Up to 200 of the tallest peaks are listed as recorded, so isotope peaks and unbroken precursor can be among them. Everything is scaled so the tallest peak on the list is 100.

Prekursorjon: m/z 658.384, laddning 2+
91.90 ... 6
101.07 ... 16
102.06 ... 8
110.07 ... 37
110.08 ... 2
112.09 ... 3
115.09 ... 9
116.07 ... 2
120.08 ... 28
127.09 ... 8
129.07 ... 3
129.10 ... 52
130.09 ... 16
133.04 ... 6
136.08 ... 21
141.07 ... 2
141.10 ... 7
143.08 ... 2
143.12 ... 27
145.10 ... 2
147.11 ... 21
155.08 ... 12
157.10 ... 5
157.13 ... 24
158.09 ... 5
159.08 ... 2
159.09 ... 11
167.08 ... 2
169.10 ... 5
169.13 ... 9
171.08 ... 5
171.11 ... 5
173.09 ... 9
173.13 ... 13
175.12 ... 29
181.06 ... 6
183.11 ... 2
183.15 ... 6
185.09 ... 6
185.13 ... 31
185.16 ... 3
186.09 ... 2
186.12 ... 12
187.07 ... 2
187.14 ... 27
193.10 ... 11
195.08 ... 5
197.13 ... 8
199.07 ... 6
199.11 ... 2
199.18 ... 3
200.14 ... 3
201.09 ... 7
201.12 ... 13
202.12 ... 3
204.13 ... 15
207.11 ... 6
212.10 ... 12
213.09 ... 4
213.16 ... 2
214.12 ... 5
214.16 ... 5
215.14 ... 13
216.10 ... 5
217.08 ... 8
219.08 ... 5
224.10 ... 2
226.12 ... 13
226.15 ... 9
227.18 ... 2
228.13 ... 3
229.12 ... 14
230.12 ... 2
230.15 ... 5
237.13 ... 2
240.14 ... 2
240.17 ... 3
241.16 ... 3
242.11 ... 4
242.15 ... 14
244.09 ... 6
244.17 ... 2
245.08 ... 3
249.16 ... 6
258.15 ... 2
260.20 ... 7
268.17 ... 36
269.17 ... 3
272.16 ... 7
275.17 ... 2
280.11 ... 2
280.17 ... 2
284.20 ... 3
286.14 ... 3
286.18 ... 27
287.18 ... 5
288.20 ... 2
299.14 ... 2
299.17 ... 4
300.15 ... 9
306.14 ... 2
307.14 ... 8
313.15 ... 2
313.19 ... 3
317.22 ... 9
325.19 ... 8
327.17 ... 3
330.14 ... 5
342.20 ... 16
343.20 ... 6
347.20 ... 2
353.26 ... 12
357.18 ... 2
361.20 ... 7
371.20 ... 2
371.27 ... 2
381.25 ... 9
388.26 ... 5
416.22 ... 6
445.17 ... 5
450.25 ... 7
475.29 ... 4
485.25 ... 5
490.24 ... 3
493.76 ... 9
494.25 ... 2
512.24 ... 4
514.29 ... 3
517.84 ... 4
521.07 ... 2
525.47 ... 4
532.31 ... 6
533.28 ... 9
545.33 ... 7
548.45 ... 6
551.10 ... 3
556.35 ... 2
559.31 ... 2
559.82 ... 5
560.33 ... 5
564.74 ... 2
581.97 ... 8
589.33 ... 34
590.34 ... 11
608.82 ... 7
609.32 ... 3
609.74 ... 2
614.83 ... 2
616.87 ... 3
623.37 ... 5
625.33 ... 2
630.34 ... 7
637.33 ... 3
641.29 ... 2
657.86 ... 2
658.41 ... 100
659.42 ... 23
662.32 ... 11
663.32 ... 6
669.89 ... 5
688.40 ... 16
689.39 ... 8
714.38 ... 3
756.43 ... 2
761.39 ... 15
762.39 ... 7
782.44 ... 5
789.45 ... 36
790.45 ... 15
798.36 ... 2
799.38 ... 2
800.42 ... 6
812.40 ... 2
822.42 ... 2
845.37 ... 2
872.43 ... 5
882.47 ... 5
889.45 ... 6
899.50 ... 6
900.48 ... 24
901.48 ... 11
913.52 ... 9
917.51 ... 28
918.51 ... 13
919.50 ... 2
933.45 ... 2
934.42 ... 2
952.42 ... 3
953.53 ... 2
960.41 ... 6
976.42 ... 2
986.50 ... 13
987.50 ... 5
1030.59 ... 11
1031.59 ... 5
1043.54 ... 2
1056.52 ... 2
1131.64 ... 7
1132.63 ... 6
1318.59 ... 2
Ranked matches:
1) IATIQTVGGSGALK, almost certain
PTMs: none
Elemental formula: C57H102N16O19
Share of listed intensity explained: 32%
Bonds covered: 11 of 13
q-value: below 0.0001
Residues the ladder does not order: I1-A2, G11-A12
Labelled peaks: {"101.07": "imm(Q)", "129.10": "y(1)-H2O", "130.09": "y(1)-NH3", "147.11": "y(1)", "157.13": "a(2)", "185.13": "b(2)", "214.12": "int. VGG", "216.10": "int. SGA", "240.14": "int. TVG-H2O", "242.15": "int. GAL", "258.15": "int. TVG", "260.20": "y(2)", "268.17": "b(3)-H2O", "269.17": "b(3)-H2O isotope", "286.18": "b(3)", "287.18": "b(3) isotope", "381.25": "b(4)-H2O", "388.26": "y(4)", "450.25": "y(10)-H2O++", "475.29": "y(5)", "514.29": "y(6)-H2O", "532.31": "y(6)", "589.33": "y(7)", "688.40": "y(8)", "789.45": "y(9)", "790.45": "y(9) isotope", "899.50": "y(10)-H2O", "900.48": "y(10)-NH3", "901.48": "y(10)-NH3 isotope", "917.51": "y(10)", "918.51": "y(10) isotope", "1030.59": "y(11)", "1031.59": "y(11) isotope", "1131.64": "y(12)", "1132.63": "y(12) isotope"}

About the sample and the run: Enzymatic digestion was performed using trypsin. Mass spectrometer Q Exactive HF, fragmentation HCD.